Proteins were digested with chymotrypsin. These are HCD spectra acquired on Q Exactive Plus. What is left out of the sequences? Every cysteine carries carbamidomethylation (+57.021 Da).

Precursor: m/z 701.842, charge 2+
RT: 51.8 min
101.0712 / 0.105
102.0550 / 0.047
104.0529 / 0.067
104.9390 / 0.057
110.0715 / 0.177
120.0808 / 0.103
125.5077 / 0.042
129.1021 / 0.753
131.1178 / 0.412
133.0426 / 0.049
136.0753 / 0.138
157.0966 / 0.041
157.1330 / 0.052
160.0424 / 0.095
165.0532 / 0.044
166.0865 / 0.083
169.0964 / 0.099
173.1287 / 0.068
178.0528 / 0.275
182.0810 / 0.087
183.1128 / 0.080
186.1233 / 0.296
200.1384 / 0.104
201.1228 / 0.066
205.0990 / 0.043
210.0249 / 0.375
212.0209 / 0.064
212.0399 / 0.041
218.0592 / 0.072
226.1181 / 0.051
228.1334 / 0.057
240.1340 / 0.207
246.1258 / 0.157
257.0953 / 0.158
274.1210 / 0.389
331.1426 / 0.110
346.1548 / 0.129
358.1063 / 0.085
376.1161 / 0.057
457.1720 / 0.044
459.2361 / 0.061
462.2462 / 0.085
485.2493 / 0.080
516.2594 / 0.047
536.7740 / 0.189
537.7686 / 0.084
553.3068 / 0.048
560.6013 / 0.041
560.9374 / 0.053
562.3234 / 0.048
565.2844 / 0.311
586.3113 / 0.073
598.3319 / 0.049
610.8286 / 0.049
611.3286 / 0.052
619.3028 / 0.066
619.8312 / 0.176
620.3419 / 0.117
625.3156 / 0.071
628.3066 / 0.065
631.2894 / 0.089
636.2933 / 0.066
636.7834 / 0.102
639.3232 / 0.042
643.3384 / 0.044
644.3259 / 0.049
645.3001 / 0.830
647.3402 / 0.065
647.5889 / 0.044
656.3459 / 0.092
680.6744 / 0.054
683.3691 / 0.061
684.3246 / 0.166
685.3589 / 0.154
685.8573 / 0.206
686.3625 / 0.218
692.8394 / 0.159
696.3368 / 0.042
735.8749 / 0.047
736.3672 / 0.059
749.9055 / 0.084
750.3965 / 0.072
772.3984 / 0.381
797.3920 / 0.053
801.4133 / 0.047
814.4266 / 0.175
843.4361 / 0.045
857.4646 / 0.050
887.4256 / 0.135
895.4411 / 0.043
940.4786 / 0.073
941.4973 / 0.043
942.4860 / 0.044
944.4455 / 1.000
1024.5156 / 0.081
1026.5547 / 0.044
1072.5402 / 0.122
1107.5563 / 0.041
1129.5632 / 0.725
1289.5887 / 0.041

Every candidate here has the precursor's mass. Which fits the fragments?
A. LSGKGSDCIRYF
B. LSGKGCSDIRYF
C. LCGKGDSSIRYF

C, sequence LCGKGDSSIRYF.

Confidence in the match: 99%
Peak identities: 120.0808 (imm(F)) | 133.0426 (imm(C(cam))) | 136.0753 (imm(Y)) | 166.0865 (y1) | 173.1287 (SI-CO internal) | 183.1128 (SI-H2O internal) | 186.1233 (GK internal) | 201.1228 (SI internal) | 218.0592 (CG internal) | 246.1258 (a2) | 274.1210 (b2) | 331.1426 (b3) | 346.1548 (CGK internal) | 459.2361 (b4) | 485.2493 (y3) | 516.2594 (b5) | 536.7740 (y9(2+)) | 537.7686 (b10(2+)) | 565.2844 (y10(2+)) | 598.3319 (y4) | 619.3028 (b11(2+)) | 631.2894 (b6) | 636.2933 (y11-H2O(2+)) | 636.7834 (y11-NH3(2+)) | 645.3001 (y11(2+)) | 685.3589 (y5) | 692.8394 (prec-H2O(2+)) | 772.3984 (y6) | 887.4256 (y7) | 944.4455 (y8) | 1072.5402 (y9) | 1129.5632 (y10) | 1289.5887 (y11)